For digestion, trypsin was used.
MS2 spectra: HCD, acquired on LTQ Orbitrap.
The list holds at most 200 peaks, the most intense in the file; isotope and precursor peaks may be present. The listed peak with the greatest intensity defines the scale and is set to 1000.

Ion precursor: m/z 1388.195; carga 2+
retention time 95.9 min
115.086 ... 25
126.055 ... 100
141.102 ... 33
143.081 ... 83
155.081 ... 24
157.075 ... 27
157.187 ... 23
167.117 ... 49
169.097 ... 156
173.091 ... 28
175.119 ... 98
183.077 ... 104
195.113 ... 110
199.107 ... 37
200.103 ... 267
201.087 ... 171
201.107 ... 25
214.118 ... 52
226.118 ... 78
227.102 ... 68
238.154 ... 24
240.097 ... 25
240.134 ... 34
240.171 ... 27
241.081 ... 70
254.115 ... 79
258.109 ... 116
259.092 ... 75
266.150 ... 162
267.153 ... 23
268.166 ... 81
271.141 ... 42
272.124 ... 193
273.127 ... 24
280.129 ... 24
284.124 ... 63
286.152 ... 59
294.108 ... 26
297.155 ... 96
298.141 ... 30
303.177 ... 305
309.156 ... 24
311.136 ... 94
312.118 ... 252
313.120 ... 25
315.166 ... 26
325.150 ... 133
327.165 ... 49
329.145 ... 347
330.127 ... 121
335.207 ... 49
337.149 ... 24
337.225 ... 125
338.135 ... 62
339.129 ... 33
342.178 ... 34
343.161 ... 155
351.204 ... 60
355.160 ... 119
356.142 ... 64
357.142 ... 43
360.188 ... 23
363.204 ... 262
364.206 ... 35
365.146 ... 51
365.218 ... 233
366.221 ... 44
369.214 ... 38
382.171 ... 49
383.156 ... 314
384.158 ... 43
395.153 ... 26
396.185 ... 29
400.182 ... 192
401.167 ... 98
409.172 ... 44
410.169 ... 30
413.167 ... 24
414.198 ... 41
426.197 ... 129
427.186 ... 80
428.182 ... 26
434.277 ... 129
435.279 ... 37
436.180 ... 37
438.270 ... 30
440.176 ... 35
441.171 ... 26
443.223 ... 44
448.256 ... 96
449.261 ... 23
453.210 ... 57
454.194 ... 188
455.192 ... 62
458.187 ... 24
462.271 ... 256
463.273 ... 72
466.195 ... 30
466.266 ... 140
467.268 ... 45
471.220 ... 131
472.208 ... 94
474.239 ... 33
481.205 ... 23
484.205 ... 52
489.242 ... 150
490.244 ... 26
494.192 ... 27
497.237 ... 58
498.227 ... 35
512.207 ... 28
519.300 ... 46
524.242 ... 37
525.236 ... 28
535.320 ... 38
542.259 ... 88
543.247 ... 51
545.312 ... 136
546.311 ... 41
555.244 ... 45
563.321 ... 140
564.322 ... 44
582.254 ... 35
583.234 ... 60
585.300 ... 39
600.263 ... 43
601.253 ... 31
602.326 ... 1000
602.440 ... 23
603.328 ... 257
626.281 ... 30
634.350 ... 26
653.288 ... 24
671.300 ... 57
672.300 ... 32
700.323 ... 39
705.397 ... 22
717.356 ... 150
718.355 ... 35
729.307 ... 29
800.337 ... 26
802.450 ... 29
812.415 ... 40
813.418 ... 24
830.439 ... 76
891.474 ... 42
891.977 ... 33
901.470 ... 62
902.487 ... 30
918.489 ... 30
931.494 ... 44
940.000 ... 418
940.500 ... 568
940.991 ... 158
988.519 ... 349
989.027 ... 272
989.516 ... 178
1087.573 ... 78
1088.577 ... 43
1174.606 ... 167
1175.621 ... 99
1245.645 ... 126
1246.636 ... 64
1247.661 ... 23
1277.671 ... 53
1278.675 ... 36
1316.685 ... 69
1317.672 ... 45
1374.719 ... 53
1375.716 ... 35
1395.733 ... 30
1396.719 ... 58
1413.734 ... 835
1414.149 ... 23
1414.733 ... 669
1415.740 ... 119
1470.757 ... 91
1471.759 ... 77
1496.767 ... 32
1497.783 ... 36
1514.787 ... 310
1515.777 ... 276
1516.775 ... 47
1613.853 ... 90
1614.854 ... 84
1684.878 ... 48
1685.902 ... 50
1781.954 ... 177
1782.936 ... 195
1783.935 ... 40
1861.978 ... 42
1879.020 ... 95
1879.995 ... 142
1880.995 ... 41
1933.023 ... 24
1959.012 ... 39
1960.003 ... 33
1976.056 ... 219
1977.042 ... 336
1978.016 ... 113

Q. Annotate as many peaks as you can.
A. {"602.33": "y5", "1413.73": "y14", "1414.73": "y14 isotope", "940.50": "y19^2 isotope", "940.00": "y19^2", "329.15": "b3", "383.16": "b4-NH3", "1514.79": "y15", "303.18": "y2", "1515.78": "y15 isotope", "200.10": "b2", "363.20": "internal PPPA", "603.33": "y5 isotope", "462.27": "internal PPPAV", "312.12": "b3-NH3", "365.22": "internal PPAV", "1976.06": "y20", "272.12": "internal EAA", "400.18": "b4", "454.19": "b5-NH3", "1781.95": "y18", "201.09": "internal EA", "1174.61": "y11", "266.15": "internal PPA", "169.10": "internal PA", "343.16": "internal EAAA", "717.36": "y6", "489.24": "y4", "466.27": "internal PPAVT", "563.32": "internal PPPAVT", "471.22": "b5", "1245.65": "y12", "330.13": "internal AEE", "1415.74": "y14 2nd isotope", "258.11": "internal QE", "195.11": "internal PP", "183.08": "b2-NH3", "175.12": "y1", "401.17": "internal AAEE", "311.14": "b3-H2O", "1613.85": "y16", "542.26": "b6", "1614.85": "y16 isotope", "143.08": "internal AA", "268.17": "internal PAV", "254.12": "internal EAA-H2O", "1087.57": "y10", "830.44": "y7", "259.09": "internal EE", "463.27": "internal PPPAV isotope", "241.08": "internal EE-H2O", "1316.69": "y13", "227.10": "internal EP", "901.47": "y8", "286.15": "y2-NH3", "1396.72": "y14-NH3", "671.30": "b7", "453.21": "b5-H2O", "214.12": "internal AAA", "382.17": "b4-H2O", "167.12": "internal PP-CO", "327.17": "internal PAAS", "1684.88": "y17", "1516.78": "y15 2nd isotope", "467.27": "internal PPAVT isotope", "564.32": "internal PPPAVT isotope", "931.49": "y19-NH3^2", "366.22": "internal PPAV isotope", "443.22": "a5", "384.16": "b4-NH3 isotope", "1088.58": "y10 isotope", "1861.98": "y19-NH3", "891.47": "y18^2", "700.32": "y6-NH3", "585.30": "y5-NH3", "1959.01": "y20-NH3", "369.21": "internal PAVT", "199.11": "internal TP", "524.24": "b6-H2O", "1497.78": "y15-H2O isotope", "718.36": "y6 isotope", "364.21": "internal PPPA isotope", "240.13": "internal PAA", "891.98": "y18^2 isotope", "141.10": "internal PA-CO", "1960.00": "y20-NH3 isotope", "672.30": "b7 isotope", "1496.77": "y15-H2O", "1395.73": "y14-H2O", "525.24": "b6-NH3", "173.09": "internal EA-CO", "800.34": "b8", "490.24": "y4 isotope", "313.12": "b3-NH3 isotope", "240.10": "internal QE-H2O", "201.11": "b2 isotope", "115.09": "internal AA-CO", "653.29": "b7-H2O", "273.13": "internal EAA isotope", "267.15": "internal PPA isotope"}

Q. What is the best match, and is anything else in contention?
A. AQEAAAEEPPPAVTPAASVSALDLGEQR
Confidence in the match: very strong, 99%
Alternatives: -

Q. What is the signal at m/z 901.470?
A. The peak at m/z 901.470 is y8: the last 8 residues (ALDLGEQR), charge 1+.